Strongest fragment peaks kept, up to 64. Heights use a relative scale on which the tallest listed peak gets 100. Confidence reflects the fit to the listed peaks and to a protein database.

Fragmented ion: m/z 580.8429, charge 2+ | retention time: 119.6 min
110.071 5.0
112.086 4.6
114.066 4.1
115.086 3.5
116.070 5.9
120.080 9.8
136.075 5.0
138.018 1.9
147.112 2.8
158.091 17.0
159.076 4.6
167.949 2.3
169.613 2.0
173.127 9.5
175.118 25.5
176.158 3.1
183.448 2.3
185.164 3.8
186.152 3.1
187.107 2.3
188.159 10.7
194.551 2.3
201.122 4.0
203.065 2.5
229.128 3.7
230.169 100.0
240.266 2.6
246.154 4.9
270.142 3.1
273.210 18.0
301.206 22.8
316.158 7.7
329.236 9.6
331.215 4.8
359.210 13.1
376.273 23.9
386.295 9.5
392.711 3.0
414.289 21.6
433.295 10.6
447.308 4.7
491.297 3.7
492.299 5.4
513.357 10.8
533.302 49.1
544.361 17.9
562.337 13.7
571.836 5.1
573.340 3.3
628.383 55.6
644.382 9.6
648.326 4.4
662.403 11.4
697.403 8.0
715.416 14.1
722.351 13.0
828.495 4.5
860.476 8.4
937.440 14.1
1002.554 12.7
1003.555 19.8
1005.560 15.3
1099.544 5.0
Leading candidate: [TMT6plex]-ALVDSLSAR
Posterior probability: 0.99
Runners-up: none in contention
Monoisotopic mass: 1159.6764 Da
Mass error: -4.4 ppm
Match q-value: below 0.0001
Neutral mass: 1159.671 Da
Residues whose order the peaks leave open: none
Annotated peaks:
110.071 5.0 (unassigned)
112.086 4.6 (immonium R-NH3)
114.066 4.1 (unassigned)
115.086 3.5 (unassigned)
116.070 5.9 (unassigned)
120.080 9.8 (unassigned)
136.075 5.0 (unassigned)
138.018 1.9 (unassigned)
147.112 2.8 (unassigned)
158.091 17.0 (y1-NH3)
159.076 4.6 (SA internal)
167.949 2.3 (unassigned)
169.613 2.0 (unassigned)
173.127 9.5 (SL-CO internal)
175.118 25.5 (y1)
176.158 3.1 (unassigned)
183.448 2.3 (unassigned)
185.164 3.8 (unassigned)
186.152 3.1 (unassigned)
187.107 2.3 (unassigned)
188.159 10.7 (unassigned)
194.551 2.3 (unassigned)
201.122 4.0 (SL internal)
203.065 2.5 (DS internal)
229.128 3.7 (y2-NH3)
230.169 100.0 (cleaved tag)
240.266 2.6 (unassigned)
246.154 4.9 (y2)
270.142 3.1 (unassigned)
273.210 18.0 (a1)
301.206 22.8 (b1)
316.158 7.7 (y3-NH3)
329.236 9.6 (unassigned)
331.215 4.8 (unassigned)
359.210 13.1 (unassigned)
376.273 23.9 (unassigned)
386.295 9.5 (a2)
392.711 3.0 (unassigned)
414.289 21.6 (b2)
433.295 10.6 (unassigned)
447.308 4.7 (unassigned)
491.297 3.7 (unassigned)
492.299 5.4 (unassigned)
513.357 10.8 (b3)
533.302 49.1 (y5)
544.361 17.9 (unassigned)
562.337 13.7 (unassigned)
571.836 5.1 (precursor-H2O^2+)
573.340 3.3 (unassigned)
628.383 55.6 (b4)
644.382 9.6 (unassigned)
648.326 4.4 (y6)
662.403 11.4 (unassigned)
697.403 8.0 (b5-H2O)
715.416 14.1 (b5)
722.351 13.0 (unassigned)
828.495 4.5 (b6)
860.476 8.4 (y8)
937.440 14.1 (unassigned)
1002.554 12.7 (unassigned)
1003.555 19.8 (unassigned)
1005.560 15.3 (unassigned)
1099.544 5.0 (unassigned)

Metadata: The study's record names Mus musculus and Rattus norvegicus. The protease used was trypsin. The experiment used Q Exactive HF as its mass spectrometer.